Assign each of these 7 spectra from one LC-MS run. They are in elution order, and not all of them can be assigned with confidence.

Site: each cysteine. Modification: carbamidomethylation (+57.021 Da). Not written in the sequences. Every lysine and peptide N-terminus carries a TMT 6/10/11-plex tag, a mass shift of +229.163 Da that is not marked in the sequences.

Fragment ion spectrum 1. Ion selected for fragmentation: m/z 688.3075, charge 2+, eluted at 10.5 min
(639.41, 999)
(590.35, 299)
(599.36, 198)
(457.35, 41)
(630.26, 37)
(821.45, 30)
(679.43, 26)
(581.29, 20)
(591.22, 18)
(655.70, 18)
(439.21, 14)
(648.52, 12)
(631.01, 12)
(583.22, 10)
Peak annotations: 457.35 -> y4, 583.22 -> b4-98, 821.45 -> b6-98, 639.41 -> p-98(2+), 679.43 -> p-18(2+)
ID: RGAS[Phospho]AS[Phospho]PQGR [60%]; alternatively other [40%]

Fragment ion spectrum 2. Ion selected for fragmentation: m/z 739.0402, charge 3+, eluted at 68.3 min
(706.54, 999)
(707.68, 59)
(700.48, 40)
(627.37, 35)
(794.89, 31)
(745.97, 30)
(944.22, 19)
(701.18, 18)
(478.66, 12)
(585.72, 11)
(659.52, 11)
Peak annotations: 794.89 -> y15(2+), 627.37 -> b5, 745.97 -> y15-98(2+), 706.54 -> p-98(3+)
ID: ATGPAPGPS[Phospho]VDRETVAAPGR [80%]; alternatively AT[Phospho]GPAPGPSVDRETVAAPGR [5%]; alternatively other [15%]

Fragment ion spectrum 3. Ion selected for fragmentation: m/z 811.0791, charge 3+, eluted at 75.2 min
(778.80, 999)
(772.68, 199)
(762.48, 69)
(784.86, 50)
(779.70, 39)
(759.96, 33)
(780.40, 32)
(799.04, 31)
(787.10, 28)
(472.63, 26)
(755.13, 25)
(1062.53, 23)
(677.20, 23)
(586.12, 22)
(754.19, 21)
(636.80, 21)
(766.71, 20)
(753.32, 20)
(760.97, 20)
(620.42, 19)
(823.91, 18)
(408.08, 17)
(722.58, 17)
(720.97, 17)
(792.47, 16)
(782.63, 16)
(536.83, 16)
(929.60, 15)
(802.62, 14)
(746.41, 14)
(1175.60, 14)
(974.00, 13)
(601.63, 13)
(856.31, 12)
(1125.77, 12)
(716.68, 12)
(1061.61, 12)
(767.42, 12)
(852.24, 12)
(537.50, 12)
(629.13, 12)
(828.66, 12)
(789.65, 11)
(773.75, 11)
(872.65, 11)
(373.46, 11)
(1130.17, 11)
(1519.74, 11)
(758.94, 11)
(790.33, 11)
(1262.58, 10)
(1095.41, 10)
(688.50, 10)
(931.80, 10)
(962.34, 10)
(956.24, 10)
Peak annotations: 586.12 -> b6(2+), 772.68 -> b10(2+), 472.63 -> b5-98(2+), 636.80 -> b8-98(2+), 778.80 -> p-98(3+)
ID: SAKS[Phospho]EESLSSQASGAGLQR [70%]; alternatively S[Phospho]AKSEESLSSQASGAGLQR [30%]

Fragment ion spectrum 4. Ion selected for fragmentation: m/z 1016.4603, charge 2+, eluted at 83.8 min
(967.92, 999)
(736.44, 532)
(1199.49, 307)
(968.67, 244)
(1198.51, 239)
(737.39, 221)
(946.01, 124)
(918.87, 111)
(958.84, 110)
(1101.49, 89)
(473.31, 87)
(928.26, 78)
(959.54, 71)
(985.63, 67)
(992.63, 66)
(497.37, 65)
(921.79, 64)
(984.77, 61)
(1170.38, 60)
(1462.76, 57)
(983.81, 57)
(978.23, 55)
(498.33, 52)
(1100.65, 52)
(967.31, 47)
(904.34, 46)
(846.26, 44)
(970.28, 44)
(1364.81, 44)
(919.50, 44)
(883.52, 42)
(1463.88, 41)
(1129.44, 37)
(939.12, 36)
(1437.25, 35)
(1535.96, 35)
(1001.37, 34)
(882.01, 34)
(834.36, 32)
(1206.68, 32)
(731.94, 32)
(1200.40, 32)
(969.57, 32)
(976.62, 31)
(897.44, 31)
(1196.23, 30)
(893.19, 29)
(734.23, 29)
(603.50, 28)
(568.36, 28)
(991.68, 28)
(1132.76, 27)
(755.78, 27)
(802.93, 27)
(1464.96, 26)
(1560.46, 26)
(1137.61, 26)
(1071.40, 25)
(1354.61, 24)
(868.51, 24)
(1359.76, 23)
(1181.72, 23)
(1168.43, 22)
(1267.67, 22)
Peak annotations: 497.37 -> y4, 568.36 -> y5, 1101.49 -> y10, 1462.76 -> y13, 473.31 -> b2, 834.36 -> b5, 1100.65 -> y11-98, 1267.67 -> y12-98, 1364.81 -> y13-98, 736.44 -> y7 or b5-98, 1198.51 -> y11 or b9-98, 967.92 -> p-98(2+), 1463.88 -> y13 iso1
ID: ENPPS[Phospho]PPTS[Phospho]PAAPQPR [95%]

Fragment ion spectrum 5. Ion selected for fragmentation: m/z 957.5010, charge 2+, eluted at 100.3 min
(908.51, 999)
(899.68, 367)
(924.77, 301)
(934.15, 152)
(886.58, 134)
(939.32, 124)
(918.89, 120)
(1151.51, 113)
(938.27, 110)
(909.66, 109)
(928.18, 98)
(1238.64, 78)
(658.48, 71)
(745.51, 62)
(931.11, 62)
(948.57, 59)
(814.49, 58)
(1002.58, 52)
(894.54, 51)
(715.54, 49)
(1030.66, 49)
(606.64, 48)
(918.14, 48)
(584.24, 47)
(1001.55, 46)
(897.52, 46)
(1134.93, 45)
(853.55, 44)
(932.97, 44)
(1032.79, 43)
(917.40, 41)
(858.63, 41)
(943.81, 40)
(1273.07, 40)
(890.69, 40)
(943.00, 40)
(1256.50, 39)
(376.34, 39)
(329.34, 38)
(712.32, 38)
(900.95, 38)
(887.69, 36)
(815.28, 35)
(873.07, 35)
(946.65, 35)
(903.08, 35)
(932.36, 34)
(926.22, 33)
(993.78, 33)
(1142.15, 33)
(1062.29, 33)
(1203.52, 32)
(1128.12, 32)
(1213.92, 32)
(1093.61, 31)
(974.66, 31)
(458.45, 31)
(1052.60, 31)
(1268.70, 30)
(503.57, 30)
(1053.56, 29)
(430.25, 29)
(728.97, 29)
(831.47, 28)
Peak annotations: 376.34 -> y1, 658.48 -> y5, 745.51 -> y6, 858.63 -> y7, 1002.58 -> y9, 1268.70 -> y11, 329.34 -> b1, 458.45 -> b2, 1256.50 -> b10, 715.54 -> b5-98, 814.49 -> b6-98, 894.54 -> b6-18, 1151.51 -> b9-18, 1238.64 -> b10-18, 908.51 -> p-98(2+)
ID: VESTS[Phospho]VGSISPGGAK [50%]; alternatively VES[Phospho]TSVGSISPGGAK [25%]; alternatively VEST[Phospho]SVGSISPGGAK [20%]

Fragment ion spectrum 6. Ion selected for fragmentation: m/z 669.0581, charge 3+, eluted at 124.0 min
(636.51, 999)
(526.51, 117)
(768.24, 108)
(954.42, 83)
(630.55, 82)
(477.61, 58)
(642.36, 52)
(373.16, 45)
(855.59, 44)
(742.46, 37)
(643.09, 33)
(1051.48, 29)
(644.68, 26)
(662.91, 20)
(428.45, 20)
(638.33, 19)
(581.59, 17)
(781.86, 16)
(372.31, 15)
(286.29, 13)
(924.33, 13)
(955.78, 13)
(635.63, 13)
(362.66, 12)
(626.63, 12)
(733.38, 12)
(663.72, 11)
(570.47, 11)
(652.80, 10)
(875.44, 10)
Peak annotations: 373.16 -> y3, 954.42 -> y6, 742.46 -> b6, 855.59 -> b7, 768.24 -> b12-98(2+) or y13-98(2+), 636.51 -> p-98(3+)
ID: AAGISLIVPGKS[Phospho]PTR [95%]

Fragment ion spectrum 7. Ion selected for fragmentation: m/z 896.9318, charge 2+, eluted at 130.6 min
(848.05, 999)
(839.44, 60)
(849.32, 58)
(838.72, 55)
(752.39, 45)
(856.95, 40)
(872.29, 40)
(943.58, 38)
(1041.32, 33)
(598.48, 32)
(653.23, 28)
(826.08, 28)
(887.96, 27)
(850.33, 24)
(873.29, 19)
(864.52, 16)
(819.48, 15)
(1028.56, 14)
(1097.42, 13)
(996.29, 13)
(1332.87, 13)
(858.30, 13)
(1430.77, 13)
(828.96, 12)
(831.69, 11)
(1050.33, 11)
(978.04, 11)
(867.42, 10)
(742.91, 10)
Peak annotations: 752.39 -> y6, 1041.32 -> b7, 849.32 -> y7-18, 848.05 -> p-98(2+), 887.96 -> p-18(2+)
ID: ELGS[Phospho]TEDIYITSR [85%]; alternatively ELGST[Phospho]EDIYITSR [5%]

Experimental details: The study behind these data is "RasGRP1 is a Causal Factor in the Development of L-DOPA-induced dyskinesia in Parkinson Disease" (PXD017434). Organism of origin: Mus musculus. The study asks how striatal RasGRP1 contributes to L-DOPA-induced dyskinesia in a 6-hydroxydopamine lesioned mouse model of Parkinson disease. Striatum from wild type and RasGRP1 knockout mice treated with L-DOPA was analysed by TMT-labelled phosphoproteomics, with both genotypes multiplexed in each plex. Experimental condition: material: striatum; treatment: L-DOPA; extract: phosphopeptide enrichment (Fe-NTA). The protease used was trypsin. Setup: Orbitrap Fusion, CID. MS2 resolution: low (0.5 m/z tolerance).